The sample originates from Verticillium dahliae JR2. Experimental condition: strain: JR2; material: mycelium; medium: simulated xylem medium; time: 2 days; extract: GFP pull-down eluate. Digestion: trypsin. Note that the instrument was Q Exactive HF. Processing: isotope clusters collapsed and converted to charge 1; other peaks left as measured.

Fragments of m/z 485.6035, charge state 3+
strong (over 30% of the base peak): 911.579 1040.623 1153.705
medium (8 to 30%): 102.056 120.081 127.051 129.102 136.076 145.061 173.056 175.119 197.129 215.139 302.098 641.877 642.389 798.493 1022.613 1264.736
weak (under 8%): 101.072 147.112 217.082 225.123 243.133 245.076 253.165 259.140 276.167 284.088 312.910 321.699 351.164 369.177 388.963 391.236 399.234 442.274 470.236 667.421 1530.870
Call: GDEIEIRPGIVTR (confidence 99%)
Molecular formula: C62H107N19O21
Calculated monoisotopic mass: 1453.7889 Da
Precursor mass error: -0.2 ppm
Share of listed intensity explained: 81%
Cleavages seen: 8 of 12
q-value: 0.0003
Source protein: Eukaryotic translation initiation factor 2 subunit gamma (BJF96_g4736, A0A2J8CYL5)
Location: 332-344
Neutral mass: 1453.789 Da
Specificity: one end was not made by the enzyme
Stretches of unproven order: G1-D2, P8-V11
Fragment matches: 102.056 = imm(E), 145.061 = a2, 173.056 = b2, 175.119 = y1, 215.139 = internal-EI-CO, 217.082 = internal-DE-CO, 225.123 = internal-EI-H2O, 243.133 = internal-EI, 245.076 = internal-DE, 259.140 = y2-NH3, 276.167 = y2, 284.088 = b3-H2O, 302.098 = b3, 321.699 = y6^2, 391.236 = y7-NH3^2, 399.234 = internal-EIR, 641.877 = y11^2, 642.389 = y6, 798.493 = y7, 911.579 = y8, 1022.613 = y9-H2O, 1040.623 = y9, 1153.705 = y10, 1264.736 = y11-H2O